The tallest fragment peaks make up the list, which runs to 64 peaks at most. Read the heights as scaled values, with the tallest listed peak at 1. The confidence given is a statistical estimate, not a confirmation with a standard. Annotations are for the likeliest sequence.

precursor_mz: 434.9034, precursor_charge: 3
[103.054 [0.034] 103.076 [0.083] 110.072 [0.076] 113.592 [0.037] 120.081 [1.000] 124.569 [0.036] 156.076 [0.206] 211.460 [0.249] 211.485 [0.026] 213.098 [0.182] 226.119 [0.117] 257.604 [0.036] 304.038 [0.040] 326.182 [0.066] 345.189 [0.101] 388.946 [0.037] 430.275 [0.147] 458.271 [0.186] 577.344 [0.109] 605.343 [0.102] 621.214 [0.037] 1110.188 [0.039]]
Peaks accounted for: 156.076 -> y1 +H | 213.098 -> y2 +G | 326.182 -> y3 +I | 345.189 -> b3 +RST | 458.271 -> b4 +I | 605.343 -> b5 +F | 430.275 -> a4 | 577.344 -> a5 | 226.119 -> PQ internal | 110.072 -> immonium H | 120.081 -> immonium F
Rank 1: RSTIFPQFIGH, 99%
Calculated mass: 1301.6881 Da; Precursor error: +0.2 ppm; Species: Bacillus subtilis; Neutral mass: 1301.688 Da; Order not shown by the fragments: R1-T3, P6-F8

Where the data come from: Sampled organism(s): Bacillus subtilis subsp. subtilis str. 168. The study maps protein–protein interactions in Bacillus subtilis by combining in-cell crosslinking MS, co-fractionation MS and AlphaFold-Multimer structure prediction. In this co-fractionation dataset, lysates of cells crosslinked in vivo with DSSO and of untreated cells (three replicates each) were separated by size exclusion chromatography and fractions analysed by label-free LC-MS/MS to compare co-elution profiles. Protease for the digest: trypsin. Recorded on Q Exactive.